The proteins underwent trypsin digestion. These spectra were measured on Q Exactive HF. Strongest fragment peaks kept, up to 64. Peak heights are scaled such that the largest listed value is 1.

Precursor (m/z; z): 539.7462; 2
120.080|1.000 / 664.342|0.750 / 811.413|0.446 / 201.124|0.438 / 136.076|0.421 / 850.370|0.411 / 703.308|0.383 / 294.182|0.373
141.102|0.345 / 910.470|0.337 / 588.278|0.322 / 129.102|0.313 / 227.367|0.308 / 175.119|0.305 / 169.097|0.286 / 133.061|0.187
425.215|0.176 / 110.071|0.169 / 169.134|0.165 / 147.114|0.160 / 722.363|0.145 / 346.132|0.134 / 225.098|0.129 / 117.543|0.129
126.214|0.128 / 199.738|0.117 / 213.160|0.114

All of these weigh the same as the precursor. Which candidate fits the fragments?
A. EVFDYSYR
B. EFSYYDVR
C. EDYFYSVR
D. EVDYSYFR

A, which is EVFDYSYR. Matched b and y ions per candidate: 5 for A, 1 for B, 1 for C and 2 for D.

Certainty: 99%
Fragment annotation: 175.119 = y1+ | 425.215 = y3+ | 588.278 = y4+ | 703.308 = y5+ | 850.370 = y6+ | 201.124 = a2+ | 120.080 = immonium F | 136.076 = immonium Y